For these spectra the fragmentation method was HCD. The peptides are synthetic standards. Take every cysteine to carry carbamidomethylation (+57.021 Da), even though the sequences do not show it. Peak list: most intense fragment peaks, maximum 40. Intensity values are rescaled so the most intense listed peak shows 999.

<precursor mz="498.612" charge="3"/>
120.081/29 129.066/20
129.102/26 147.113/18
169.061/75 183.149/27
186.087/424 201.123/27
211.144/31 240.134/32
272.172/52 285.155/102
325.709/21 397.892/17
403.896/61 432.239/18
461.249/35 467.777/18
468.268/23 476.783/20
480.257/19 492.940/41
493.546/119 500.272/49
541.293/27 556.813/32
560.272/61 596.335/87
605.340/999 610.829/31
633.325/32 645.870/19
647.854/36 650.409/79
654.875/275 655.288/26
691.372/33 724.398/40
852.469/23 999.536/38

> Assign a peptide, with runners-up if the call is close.
GQVPLFSDPIRHK [99%]

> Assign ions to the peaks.
imm. F = 120.081; y1-H2O = 129.102; y1 = 147.113; b2-NH3 = 169.061; int PL-CO = 183.149; b2 = 186.087; int PL = 211.144; b3 = 285.155; y5^2 = 325.709; y10^3 = 403.896; p-NH3^3 = 492.940; y8^2 = 500.272; y9^2 = 556.813; int PLFSD = 560.272; y10-H2O^2 = 596.335; y10^2 = 605.340; y11-H2O^2 = 645.870; y5 = 650.409; y11^2 = 654.875; y7 = 852.469; y8 = 999.536